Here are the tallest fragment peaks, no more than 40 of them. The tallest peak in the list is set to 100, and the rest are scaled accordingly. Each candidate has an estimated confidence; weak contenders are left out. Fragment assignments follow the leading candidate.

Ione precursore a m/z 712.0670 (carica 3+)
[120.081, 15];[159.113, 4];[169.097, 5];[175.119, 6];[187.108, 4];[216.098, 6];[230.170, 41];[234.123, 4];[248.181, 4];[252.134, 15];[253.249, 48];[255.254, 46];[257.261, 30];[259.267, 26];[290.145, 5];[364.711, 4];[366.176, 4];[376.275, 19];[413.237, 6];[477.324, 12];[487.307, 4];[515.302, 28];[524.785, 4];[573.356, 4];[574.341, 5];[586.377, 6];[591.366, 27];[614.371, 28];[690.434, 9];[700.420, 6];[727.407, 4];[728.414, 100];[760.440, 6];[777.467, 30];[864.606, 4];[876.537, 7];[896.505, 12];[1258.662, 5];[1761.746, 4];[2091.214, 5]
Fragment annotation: [(376.275, "y1+ +K[TMT6plex]"), (477.324, "y2+ +T"), (591.366, "y3+ +N"), (690.434, "y4+ +V"), (777.467, "y5+ +S"), (876.537, "y6+ +V"), (515.302, "b3+ +[TMT6plex]-PST"), (614.371, "b4+ +V"), (728.414, "b5+ +N"), (896.505, "b7+ +PA"), (1258.662, "b10+ +TNF"), (573.356, "y3-H2O+"), (574.341, "y3-NH3+"), (760.440, "y5-NH3+"), (487.307, "a3+"), (586.377, "a4+"), (700.420, "a5+"), (159.113, "internal VS-CO"), (169.097, "internal PA"), (187.108, "internal VS"), (216.098, "internal TN"), (120.081, "imm(F)"), (230.170, "intact tag")]
Assignment: [TMT6plex]-PSTVNPATNFVSVNTK[TMT6plex], secure
Modified residues: a TMT 6/10/11-plex tag on the N-terminus and a TMT 6/10/11-plex tag on K16
Molecular formula: C89[13C]8H158N22[15N]2O29
Precursor error: -2.1 ppm
Matched intensity: 64%
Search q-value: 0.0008
Protein: PPPDE domain-containing protein (KIW84_034560, A0A9D5B4J1)
Location: 165-180

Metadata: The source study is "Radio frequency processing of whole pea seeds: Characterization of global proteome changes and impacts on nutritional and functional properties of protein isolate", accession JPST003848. Taxon: Lathyrus oleraceus subsp. oleraceus. Conditions of this sample: material: seed protein isolate. Proteolysis was carried out with trypsin. MS used: Q Exactive.